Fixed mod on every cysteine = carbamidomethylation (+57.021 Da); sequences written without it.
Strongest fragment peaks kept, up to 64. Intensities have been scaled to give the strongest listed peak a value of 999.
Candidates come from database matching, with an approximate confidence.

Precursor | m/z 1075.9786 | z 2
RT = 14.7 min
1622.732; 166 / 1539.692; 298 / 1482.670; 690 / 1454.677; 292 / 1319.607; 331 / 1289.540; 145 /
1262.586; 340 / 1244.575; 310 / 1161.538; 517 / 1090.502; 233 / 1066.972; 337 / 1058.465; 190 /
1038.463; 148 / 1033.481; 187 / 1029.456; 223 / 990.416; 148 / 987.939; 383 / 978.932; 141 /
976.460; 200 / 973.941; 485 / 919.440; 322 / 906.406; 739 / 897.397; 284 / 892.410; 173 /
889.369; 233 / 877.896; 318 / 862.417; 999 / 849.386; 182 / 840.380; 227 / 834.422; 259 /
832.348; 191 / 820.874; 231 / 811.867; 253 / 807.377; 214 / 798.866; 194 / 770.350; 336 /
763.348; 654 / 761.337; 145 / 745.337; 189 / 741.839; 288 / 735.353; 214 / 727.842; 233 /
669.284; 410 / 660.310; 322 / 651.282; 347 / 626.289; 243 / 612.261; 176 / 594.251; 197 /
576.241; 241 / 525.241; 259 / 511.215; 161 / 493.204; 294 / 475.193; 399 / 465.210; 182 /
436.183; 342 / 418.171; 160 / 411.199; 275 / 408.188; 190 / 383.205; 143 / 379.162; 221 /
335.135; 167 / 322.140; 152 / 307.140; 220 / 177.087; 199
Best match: TTAHNTHVGGGGATGYGTGGGYTG (prob. 0.99)
PTMs: none | Molecular formula: C89H131N29O34 | Mass error: +0.6 ppm | Intensity explained: 81% | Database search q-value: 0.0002 | From protein: Late embryogenesis abundant protein 46 (LEA46, Q9FG31) | Location: 135-158 | Taxon: Arabidopsis thaliana | Residues whose order the peaks leave open: T1-H4
Peak identities: 177.087 (y2), 322.140 (y3-H2O), 335.135 (internal GGGY), 379.162 (y4-H2O), 383.205 (a4), 411.199 (b4), 436.183 (y5-H2O), 493.204 (y6-H2O), 511.215 (y6), 525.241 (b5), 594.251 (y7-H2O), 612.261 (y7), 626.289 (b6), 660.310 (b15++), 669.284 (y8), 735.353 (a7), 741.839 (b16++), 745.337 (b7-H2O), 763.348 (b7), 770.350 (b17++), 811.867 (b18-H2O++), 820.874 (b18++), 832.348 (y9), 834.422 (a8), 840.380 (b19-H2O++), 849.386 (b19++), 862.417 (b8), 877.896 (b20++), 889.369 (y10), 897.397 (b21-H2O++), 906.406 (b21++), 919.440 (b9), 976.460 (b10), 978.932 (b22-H2O++), 987.939 (b22++), 990.416 (y11), 1029.456 (b23-H2O++), 1033.481 (b11), 1038.463 (b23++), 1066.972 (prec-H2O++), 1090.502 (b12), 1161.538 (b13), 1244.575 (b14-H2O), 1262.586 (b14), 1289.540 (y16), 1319.607 (b15), 1454.677 (a16), 1482.670 (b16), 1539.692 (b17), 1622.732 (b18-H2O)

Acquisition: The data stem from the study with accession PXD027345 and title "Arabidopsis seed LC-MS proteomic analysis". This sample is of Arabidopsis thaliana origin. Conditions of this sample: strain: Columbia-0; material: germinating seeds; genotype: wild type; extract: total protein, chloroform/methanol precipitation, tryptic digest. Proteins were cut into peptides with trypsin. Spectra were acquired by HCD fragmentation; the instrument was Q Exactive HF.